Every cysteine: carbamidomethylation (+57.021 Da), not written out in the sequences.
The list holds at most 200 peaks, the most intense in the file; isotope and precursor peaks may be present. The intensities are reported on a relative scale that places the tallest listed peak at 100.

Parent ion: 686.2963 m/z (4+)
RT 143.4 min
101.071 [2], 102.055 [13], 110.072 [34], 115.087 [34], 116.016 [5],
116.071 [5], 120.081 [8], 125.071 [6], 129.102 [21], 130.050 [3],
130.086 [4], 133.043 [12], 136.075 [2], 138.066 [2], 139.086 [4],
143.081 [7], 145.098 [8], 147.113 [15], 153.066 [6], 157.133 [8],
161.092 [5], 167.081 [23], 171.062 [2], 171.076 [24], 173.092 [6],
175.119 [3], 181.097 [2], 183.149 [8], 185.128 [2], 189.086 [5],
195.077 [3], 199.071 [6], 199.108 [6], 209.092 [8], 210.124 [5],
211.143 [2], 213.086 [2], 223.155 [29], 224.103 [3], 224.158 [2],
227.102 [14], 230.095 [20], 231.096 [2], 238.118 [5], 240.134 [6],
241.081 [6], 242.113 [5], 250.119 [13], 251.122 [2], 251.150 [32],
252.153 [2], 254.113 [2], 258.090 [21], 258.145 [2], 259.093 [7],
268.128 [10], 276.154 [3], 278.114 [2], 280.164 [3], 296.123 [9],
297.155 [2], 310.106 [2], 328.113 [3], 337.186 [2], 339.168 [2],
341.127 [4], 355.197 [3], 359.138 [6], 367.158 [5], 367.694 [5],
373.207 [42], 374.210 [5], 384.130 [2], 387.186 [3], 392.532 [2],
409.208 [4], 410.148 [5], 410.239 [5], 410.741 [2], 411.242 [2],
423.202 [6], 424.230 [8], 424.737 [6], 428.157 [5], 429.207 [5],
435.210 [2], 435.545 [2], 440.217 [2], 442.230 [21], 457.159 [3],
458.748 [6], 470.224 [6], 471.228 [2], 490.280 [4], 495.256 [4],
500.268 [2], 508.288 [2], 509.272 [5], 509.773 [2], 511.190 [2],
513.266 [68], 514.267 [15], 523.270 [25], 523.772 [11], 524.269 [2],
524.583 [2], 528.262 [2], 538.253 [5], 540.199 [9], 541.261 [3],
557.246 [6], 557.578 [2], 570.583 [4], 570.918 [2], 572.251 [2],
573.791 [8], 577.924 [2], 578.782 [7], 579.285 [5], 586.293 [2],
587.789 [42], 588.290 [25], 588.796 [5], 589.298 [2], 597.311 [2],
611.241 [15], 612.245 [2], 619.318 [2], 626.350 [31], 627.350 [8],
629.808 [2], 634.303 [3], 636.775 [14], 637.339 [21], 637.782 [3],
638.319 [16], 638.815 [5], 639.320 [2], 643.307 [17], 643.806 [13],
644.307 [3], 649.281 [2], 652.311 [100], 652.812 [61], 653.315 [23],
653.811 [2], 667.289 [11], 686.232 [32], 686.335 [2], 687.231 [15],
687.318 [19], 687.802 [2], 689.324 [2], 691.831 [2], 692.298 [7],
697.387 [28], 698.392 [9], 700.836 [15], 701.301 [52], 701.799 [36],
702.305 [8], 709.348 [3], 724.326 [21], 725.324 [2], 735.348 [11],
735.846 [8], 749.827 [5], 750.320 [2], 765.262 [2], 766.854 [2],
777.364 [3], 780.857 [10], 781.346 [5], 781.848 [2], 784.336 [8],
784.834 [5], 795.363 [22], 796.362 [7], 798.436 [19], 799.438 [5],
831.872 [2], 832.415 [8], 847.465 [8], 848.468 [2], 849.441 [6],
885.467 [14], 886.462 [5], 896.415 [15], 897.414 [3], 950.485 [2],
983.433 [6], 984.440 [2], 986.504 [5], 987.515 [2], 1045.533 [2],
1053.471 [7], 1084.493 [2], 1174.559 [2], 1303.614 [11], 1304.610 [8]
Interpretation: HIKEEPLS(+79.97)EEEPCTSTAIAS(+79.97)PEK
Certainty: 0.99
Modifications: phosphorylation on S8 and phosphorylation on S20
Calculated mass: 2741.1544 Da
Error: +0.6 ppm
Intensity explained: 68%
Bonds covered: 18 of 22
Neutral mass: 2741.156 Da
Residues the ladder does not order: H1-I2, K3-E4, E5-P6, S8-E9
Ion assignments: Imm-E = 102.055 | Imm-H = 110.072 | y1-H2O = 129.102 | y1-NH3 = 130.086 | Imm-C(cam) = 133.043 | int(TA-CO) = 145.098 | y1 = 147.113 | int(AI-CO) = 157.133 | int(TS-CO) = 161.092 | int(TS-H2O) = 171.076 | int(TA) = 173.092 | int(PL-CO) = 183.149 | int(AI) = 185.128 | int(TS) = 189.086 | int(EP-CO) = 199.108 | int(EP-H2O) = 209.092 | int(PL) = 211.143 | a2 = 223.155 | a2 isotope = 224.158 | int(EP) = 227.102 | int(PC-CO) = 230.095 | int(EE-CO) = 231.096 | int(EE-H2O) = 241.081 | b2 = 251.150 | b2 isotope = 252.153 | int(PC) = 258.090 | y2-H2O = 258.145 | int(EE) = 259.093 | y2 = 276.154 | int(PCT-H2O) = 341.127 | y3-H2O = 355.197 | int(PCT) = 359.138 | b6++ = 367.694 | y3 = 373.207 | y3 isotope = 374.210 | int(KEE) = 387.186 | b7++ = 424.230 | y4-H3PO4 = 442.230 | b8-H3PO4++ = 458.748 | b4-H2O = 490.280 | int(IKEE) = 500.268 | b4 = 508.288 | y5-H3PO4 = 513.266 | y5-H3PO4 isotope = 514.267 | b9-H3PO4++ = 523.270 | b9-H3PO4++ isotope = 523.772 | b9-H3PO4++ 2nd isotope = 524.269 | y4 = 540.199 | b9++ = 572.251 | b10-H3PO4++ = 587.789 | b10-H3PO4++ isotope = 588.290 | b10-H3PO4++ 2nd isotope = 588.796 | b10-H3PO4++ 3rd isotope = 589.298 | y5 = 611.241 | y5 isotope = 612.245 | b5-H2O = 619.318 | y6-H3PO4 = 626.350 | y6-H3PO4 isotope = 627.350 | b10++ = 636.775 | b11-H3PO4++ = 652.311 | b11-H3PO4++ isotope = 652.812 | b11-H3PO4++ 2nd isotope = 653.315 | b11-H3PO4++ 3rd isotope = 653.811 | b11-H2O++ = 692.298 | y7-H3PO4 = 697.387 | y7-H3PO4 isotope = 698.392 | b12-H3PO4++ = 700.836 | b11++ = 701.301 | b11++ isotope = 701.799 | b11++ 2nd isotope = 702.305 | y6 = 724.326 | y6 isotope = 725.324 | b12++ = 749.827 | b13-H3PO4++ = 780.857 | y7 = 795.363 | y7 isotope = 796.362 | y8-H3PO4 = 798.436 | y8-H3PO4 isotope = 799.438 | b7 = 847.465 | b7 isotope = 848.468 | y9-H3PO4 = 885.467 | y8 = 896.415 | y8 isotope = 897.414 | y9 = 983.433 | y9 isotope = 984.440 | y10-H3PO4 = 986.504 | y10-H3PO4 isotope = 987.515 | b9-H3PO4 = 1045.533 | y10 = 1084.493 | b10-H3PO4 = 1174.559 | b11-H3PO4 = 1303.614 | b11-H3PO4 isotope = 1304.610

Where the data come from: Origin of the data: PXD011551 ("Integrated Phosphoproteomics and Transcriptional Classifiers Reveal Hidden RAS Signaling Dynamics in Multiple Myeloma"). Biological source: Homo sapiens. The sample: health: multiple myeloma; strain: AMO-1; extract: phosphopeptide enrichment (Fe3+-IMAC). Cleaved with trypsin. Setup: Q Exactive Plus, HCD.